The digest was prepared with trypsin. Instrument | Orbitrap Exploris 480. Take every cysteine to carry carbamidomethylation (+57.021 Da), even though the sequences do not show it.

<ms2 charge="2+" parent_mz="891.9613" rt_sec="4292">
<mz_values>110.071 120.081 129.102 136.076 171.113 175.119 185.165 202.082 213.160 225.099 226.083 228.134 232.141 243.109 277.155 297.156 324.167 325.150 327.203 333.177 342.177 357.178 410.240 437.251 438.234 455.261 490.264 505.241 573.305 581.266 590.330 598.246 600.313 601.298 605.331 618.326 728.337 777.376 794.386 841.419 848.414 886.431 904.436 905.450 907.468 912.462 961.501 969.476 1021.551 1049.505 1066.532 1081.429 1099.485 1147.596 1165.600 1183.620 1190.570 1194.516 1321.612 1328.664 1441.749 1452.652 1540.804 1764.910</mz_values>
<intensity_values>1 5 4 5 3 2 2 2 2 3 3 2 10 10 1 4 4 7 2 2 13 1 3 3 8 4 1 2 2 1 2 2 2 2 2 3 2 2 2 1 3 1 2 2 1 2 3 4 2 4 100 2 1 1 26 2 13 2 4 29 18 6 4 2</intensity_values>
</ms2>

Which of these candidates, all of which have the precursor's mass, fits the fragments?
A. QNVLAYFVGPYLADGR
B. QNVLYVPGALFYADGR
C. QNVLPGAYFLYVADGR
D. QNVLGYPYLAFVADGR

Pick B, QNVLYVPGALFYADGR. Matches (b and y ions) = 9 for A, 16 for B, 8 for C and 8 for D.

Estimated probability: 99%
Peak assignments: 120.081: Imm-F; 136.076: Imm-Y; 175.119: y(1); 185.165: internal VL-CO; 213.160: internal VL; 225.099: b(2)-H2O; 226.083: b(2)-NH3; 232.141: y(2); 243.109: b(2); 277.155: internal LY; 324.167: b(3)-H2O; 325.150: b(3)-NH3; 327.203: internal NVL; 342.177: b(3); 437.251: b(4)-H2O; 438.234: b(4)-NH3; 455.261: b(4); 490.264: internal NVLY; 581.266: y(5); 590.330: a(5); 600.313: b(5)-H2O; 601.298: b(5)-NH3; 618.326: b(5); 728.337: y(6); 841.419: y(7); 912.462: y(8); 969.476: y(9); 1049.505: y(10)-NH3; 1066.532: y(10); 1147.596: y(11)-H2O; 1165.600: y(11); 1328.664: y(12); 1441.749: y(13); 1540.804: y(14)